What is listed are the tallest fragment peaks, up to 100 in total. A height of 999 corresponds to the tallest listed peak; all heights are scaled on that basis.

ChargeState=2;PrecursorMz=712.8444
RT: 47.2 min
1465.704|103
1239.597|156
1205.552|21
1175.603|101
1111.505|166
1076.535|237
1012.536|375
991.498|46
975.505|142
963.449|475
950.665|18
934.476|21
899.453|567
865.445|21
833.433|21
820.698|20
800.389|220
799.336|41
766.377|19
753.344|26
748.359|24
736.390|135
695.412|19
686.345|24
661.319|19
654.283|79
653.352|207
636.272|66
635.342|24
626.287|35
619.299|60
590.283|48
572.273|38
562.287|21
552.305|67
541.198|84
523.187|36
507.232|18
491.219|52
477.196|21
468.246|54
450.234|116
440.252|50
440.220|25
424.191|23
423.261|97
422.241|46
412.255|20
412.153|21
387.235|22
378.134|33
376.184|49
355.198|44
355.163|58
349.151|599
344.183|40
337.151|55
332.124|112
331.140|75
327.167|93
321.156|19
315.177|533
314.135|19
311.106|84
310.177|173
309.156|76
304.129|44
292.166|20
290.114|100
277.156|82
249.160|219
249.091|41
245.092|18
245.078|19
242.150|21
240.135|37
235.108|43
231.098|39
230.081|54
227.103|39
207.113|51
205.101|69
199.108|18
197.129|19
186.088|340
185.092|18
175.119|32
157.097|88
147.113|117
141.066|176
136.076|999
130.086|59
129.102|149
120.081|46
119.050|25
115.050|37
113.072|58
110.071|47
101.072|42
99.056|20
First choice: NAYLYM(+15.99)TEIYK
Assignment confidence: 99%
PTMs: oxidation on M6 | Calculated monoisotopic mass: 1423.6694 Da | Mass error: +3.4 ppm | Cleavages seen: 9 of 10 | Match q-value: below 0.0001 | Observed mass: 1423.674 Da | Order not fixed by the main ion series: N1-A2
Matched peaks: 129.102 is y1-H2O, 130.086 is y1-NH3, 136.076 is immonium Y, 147.113 is y1, 186.088 is b2, 207.113 is AY-CO internal, 231.098 is TE internal, 235.108 is AY internal, 249.091 is M(+15.99)T internal, 249.160 is YL-CO internal, 277.156 is YL internal, 292.166 is y2-H2O, 310.177 is y2, 311.106 is YM(+15.99) internal, 321.156 is a3, 331.140 is b3-H2O, 332.124 is b3-NH3, 344.183 is TEI internal, 349.151 is b3, 378.134 is M(+15.99)TE internal, 412.153 is YM(+15.99)T internal, 423.261 is y3, 424.191 is LYM(+15.99) internal, 440.220 is YLY internal, 491.219 is M(+15.99)TEI internal, 541.198 is YM(+15.99)TE internal, 552.305 is y4, 635.342 is y5-H2O, 653.352 is y5, 736.390 is y6-CH4SO, 800.389 is y6, 899.453 is y7-CH4SO, 963.449 is y7, 1012.536 is y8-CH4SO, 1076.535 is y8, 1175.603 is y9-CH4SO, 1239.597 is y9

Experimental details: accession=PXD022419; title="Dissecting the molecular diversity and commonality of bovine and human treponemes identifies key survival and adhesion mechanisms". Conditions of this sample: organism: Treponema phagedenis; material: cell pellet. The proteins had been digested by trypsin. Mass spectrometer: Q Exactive.